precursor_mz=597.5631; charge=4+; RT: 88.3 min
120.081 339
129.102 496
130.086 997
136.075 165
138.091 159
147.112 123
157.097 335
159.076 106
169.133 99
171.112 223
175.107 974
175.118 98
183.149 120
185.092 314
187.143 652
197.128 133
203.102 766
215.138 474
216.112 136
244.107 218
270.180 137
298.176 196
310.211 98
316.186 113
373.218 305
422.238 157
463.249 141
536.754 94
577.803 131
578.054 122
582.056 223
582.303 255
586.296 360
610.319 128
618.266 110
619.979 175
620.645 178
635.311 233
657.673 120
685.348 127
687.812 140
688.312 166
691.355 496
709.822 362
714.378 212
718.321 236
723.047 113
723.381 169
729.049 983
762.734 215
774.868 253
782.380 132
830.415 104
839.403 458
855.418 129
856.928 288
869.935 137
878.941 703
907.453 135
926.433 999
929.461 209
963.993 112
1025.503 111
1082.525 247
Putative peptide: TTLTLTPLKPTDVLSSAFGGTTK, carrying a calcium ion in place of two protons (+37.947 Da) at an undetermined site
Match probability: 90%
Source protein: Uncharacterized protein (NVIE_016740, A0A060HS03) | Residues: 904-926 | Species: Nitrososphaera viennensis
Marked peaks:
120.081 339 Imm-F
129.102 496 y1-H2O
130.086 997 y1-NH3
136.075 165 n/a
138.091 159 n/a
147.112 123 y1
157.097 335 n/a
159.076 106 int. SA
169.133 99 n/a
171.112 223 n/a
175.107 974 y3(2+)
175.118 98 n/a
183.149 120 n/a
185.092 314 b2-H2O
187.143 652 int. TL-CO
197.128 133 int. TL-H2O
203.102 766 b2
215.138 474 int. TL
216.112 136 n/a
244.107 218 n/a
270.180 137 n/a
298.176 196 b3-H2O
310.211 98 n/a
316.186 113 b3
373.218 305 n/a
422.238 157 n/a
463.249 141 y5
536.754 94 n/a
577.803 131 n/a
578.054 122 n/a
582.056 223 n/a
582.303 255 n/a
586.296 360 y17(3+)
610.319 128 y6
618.266 110 n/a
619.979 175 y18(3+)
620.645 178 n/a
635.311 233 n/a
657.673 120 y19(3+)
685.348 127 n/a
687.812 140 n/a
688.312 166 n/a
691.355 496 y20(3+)
709.822 362 y14(2+)
714.378 212 n/a
718.321 236 n/a
723.047 113 n/a
723.381 169 n/a
729.049 983 y21(3+)
762.734 215 y22(3+)
774.868 253 n/a
782.380 132 n/a
830.415 104 y16(2+)
839.403 458 n/a
855.418 129 y9
856.928 288 n/a
869.935 137 y17-H2O(2+)
878.941 703 y17(2+)
907.453 135 n/a
926.433 999 n/a
929.461 209 y18(2+)
963.993 112 n/a
1025.503 111 n/a
1082.525 247 n/a

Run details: Species of origin: Nitrososphaera viennensis EN76. Membranes from ultracentrifugation, DDM extraction, BN-PAGE; AMO band cut and cross-linked in-gel with DSSO, trypsin digestion; nano-LC (UltiMate 3000 RSLC) on Q Exactive HF-X, with or without FAIMS at CV -40/-55/-70 V. Experimental condition: strain: EN76; material: membrane protein complex (ammonia monooxygenase band); treatment: DSSO cross-linking; medium: freshwater medium with ammonium chloride and pyruvate, continuous culture; extract: DDM membrane extract, BN-PAGE band 7. Protease used: trypsin. Method used for fragmentation: HCD.